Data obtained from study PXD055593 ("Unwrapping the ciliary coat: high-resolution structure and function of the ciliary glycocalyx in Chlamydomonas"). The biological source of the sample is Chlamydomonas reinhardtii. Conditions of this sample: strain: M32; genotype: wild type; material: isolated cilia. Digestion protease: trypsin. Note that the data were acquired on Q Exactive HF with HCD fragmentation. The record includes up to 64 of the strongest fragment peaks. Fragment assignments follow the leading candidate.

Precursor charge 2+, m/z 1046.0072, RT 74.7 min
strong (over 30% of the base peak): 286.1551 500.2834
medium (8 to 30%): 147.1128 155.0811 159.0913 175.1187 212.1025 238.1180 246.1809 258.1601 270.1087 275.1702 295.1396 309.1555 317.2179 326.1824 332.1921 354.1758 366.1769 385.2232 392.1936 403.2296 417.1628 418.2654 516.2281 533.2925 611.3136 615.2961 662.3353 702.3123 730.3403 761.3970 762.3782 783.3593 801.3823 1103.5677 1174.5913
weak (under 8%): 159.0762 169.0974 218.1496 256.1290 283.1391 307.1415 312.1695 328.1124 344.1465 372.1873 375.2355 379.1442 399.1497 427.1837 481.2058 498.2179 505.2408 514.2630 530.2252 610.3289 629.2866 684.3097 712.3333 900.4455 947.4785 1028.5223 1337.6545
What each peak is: y1 (147.1128) | b2 (159.0762) | int. GPG (212.1025) | y2 (218.1496) | int. PGT-H2O (238.1180) | int. PGT (256.1290) | b3-H2O (270.1087) | y3 (275.1702) | int. PAGG (283.1391) | int. GPGP (309.1555) | y4 (332.1921) | int. QPAG (354.1758) | y5 (403.2296) | b6-H2O (481.2058) | y6 (500.2834) | y7-NH3 (611.3136) | y12 (1103.5677)
Call: GTEGPGPGTYASSSTLQPAGGAK
Match probability: 90%
Other contenders: none in contention
Molecular formula: C88H139N25O34 | Monoisotopic mass: 2089.9916 Da | Precursor mass error: +3.9 ppm | Bonds covered: 8 of 22 | Organism: Chlamydomonas reinhardtii | Precursor neutral mass: 2090.000 Da | Stretches of unproven order: G1-T2, E3-A11, S12-Q17